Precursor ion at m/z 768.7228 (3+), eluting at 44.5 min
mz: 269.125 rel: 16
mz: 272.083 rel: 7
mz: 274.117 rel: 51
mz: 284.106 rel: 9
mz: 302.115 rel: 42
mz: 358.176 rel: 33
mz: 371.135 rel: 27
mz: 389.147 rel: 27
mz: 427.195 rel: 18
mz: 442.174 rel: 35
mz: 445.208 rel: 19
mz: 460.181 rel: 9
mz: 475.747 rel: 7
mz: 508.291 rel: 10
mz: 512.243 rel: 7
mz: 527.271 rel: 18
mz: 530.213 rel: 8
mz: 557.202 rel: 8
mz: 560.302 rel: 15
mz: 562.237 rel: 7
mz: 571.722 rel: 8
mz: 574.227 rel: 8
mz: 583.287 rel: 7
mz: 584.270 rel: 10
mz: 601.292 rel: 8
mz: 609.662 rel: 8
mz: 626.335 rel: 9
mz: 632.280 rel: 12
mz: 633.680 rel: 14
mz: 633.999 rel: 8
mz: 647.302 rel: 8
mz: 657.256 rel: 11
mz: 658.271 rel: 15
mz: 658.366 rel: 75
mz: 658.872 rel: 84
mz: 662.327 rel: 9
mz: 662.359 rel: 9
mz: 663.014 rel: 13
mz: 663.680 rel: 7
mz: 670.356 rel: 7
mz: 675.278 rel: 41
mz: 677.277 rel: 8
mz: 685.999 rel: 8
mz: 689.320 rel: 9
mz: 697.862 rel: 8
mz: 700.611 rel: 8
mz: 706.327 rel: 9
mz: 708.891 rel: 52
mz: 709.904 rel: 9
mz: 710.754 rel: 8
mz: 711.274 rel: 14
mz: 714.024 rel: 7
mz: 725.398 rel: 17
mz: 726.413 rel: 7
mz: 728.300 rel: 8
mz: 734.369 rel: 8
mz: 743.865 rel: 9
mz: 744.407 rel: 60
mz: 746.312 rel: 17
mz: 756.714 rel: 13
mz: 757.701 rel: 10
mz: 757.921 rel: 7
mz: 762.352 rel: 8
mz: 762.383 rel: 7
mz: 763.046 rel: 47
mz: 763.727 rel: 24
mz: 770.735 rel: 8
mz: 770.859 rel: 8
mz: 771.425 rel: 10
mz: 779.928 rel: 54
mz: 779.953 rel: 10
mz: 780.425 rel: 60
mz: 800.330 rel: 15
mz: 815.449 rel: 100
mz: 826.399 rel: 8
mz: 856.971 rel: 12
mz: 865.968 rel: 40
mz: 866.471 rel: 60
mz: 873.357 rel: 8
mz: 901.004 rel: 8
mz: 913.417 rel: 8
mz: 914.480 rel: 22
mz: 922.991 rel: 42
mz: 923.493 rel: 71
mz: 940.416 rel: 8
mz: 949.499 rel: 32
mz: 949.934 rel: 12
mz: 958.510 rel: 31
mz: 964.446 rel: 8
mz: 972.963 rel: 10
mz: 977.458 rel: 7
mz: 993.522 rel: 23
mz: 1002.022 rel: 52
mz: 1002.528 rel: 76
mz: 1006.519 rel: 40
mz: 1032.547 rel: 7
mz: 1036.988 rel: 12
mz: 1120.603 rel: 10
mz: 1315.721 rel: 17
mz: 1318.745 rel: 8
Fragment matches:
y4: 527.271
y5: 626.335
y6: 725.398
y8: 949.499
y9: 1006.519
y10^2+: 560.302
y12: 1315.721
y12^2+: 658.366
y13^2+: 708.891
y14^2+: 744.407
y15^2+: 779.928
y16^2+: 815.449
y17^2+: 865.968
y18^2+: 922.991
y19^2+: 958.510
y20^2+: 1002.022
b2: 302.115
b3: 389.147
b4: 460.181
b5: 574.227
b6: 675.278
b7: 746.312
y15-NH3^2+: 771.425
y17-H2O^2+: 856.971
y18-NH3^2+: 914.480
y20-NH3^2+: 993.522
b2-H2O: 284.106
b3-H2O: 371.135
b4-H2O: 442.174
b5-NH3: 557.202
b6-H2O: 657.256
b7-H2O: 728.300
b8-NH3: 800.330
a2: 274.117
precursor-NH3^3+: 763.046
int. ANTA: 358.176
y12^2+ M+1: 658.872
y15^2+ M+1: 780.425
y17^2+ M+1: 866.471
y18^2+ M+1: 923.493
y20^2+ M+1: 1002.528
Candidates:
* DWSANTAAATPVLGSHVVHQSR [confident, 99%]
Modified residues: none
Calculated monoisotopic mass: 2303.1407 Da
Intensity explained: 72%
Bonds covered: 15 of 21
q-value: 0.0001
Neutral mass: 2303.147 Da
Order not fixed by the main ion series: D1-W2, P11-V12, S15-H16, H19-R22

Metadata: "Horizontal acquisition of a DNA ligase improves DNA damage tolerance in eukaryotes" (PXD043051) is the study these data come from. Species sampled: Adineta vaga. Recorded for this sample: material: whole animal soluble protein extract. For digestion, trypsin was used. The measurements were made on timsTOF Pro.